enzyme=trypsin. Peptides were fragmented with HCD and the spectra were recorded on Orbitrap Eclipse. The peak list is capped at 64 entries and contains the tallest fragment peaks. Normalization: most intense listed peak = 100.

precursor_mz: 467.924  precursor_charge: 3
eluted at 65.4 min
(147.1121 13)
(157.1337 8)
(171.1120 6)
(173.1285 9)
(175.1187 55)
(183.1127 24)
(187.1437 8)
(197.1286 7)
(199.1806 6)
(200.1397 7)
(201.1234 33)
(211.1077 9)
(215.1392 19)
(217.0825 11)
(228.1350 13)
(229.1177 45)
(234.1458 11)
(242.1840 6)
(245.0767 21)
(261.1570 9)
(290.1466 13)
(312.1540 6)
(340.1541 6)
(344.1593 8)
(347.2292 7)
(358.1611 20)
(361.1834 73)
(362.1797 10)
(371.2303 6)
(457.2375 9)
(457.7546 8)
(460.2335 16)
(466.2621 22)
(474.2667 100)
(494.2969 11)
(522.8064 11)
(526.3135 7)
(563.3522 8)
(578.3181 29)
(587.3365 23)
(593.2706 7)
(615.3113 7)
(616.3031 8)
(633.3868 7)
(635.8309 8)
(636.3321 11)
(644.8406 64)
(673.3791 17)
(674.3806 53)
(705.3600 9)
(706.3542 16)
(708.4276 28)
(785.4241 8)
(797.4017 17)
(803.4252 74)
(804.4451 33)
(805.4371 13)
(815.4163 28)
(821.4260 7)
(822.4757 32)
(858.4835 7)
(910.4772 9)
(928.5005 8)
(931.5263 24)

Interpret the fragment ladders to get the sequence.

The 3+ precursor ion, m/z 467.924, has neutral mass 1400.750 Da.

y ions read from the C-terminal end; the starting point is water plus a proton (19.018):
y1 175.1187: +156.1009 = R
y2 290.1466: +115.0279 = D
y3 361.1834: +71.0368 = A
y4 474.2667: +113.0833 = L/I
y6 674.3806: +200.1139 = a gap (could be L/I + S, or T + V, in either order)
y7 803.4252: +129.0446 = E
y8 931.5263: +128.1011 = K
Gap from the last y ion to MH+: 470.23 = residues not identified by this step

b ladder as read from the N-terminus, with a proton (1.007) as the base:
b2 229.1177: +228.1104 = a gap (could be D + L/I, or E + V, or M + P, in either order)
b3 358.1611: +129.0434 = E
b 815.4163: +457.2552 = residues not identified by this step
b 928.5005: +113.0842 = L/I

From b 358.1611, y 931.5263 and the neutral mass: 113.08 = L/I
From b 815.4163, y 674.3806 and the neutral mass: 87.03 = S

Combined: [228.1104]ELKESLLADR. These steps give only the mass of each gap. L = Leu or Ile.

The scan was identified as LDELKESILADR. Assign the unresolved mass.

228.1104: LD, 228.111 by calculation
The whole peptide comes to 1400.751 Da, against 1400.750 measured.

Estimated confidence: confident
Assignments: 175.12 y1, 201.12 a2, 211.11 b2-H2O, 217.08 internal-ES, 229.12 b2, 245.08 internal-DE, 290.15 y2, 340.15 b3-H2O, 344.16 y3-NH3, 358.16 b3, 361.18 y3, 371.23 internal-ELK, 457.24 y4-NH3, 457.75 y8-NH3++, 466.26 y8++, 474.27 y4, 522.81 y9++, 578.32 y10-H2O++, 635.83 y11-H2O++, 636.33 y11-NH3++, 644.84 y11++, 674.38 y6, 785.42 y7-H2O, 797.40 b7-H2O, 803.43 y7, 815.42 b7, 928.50 b8, 931.53 y8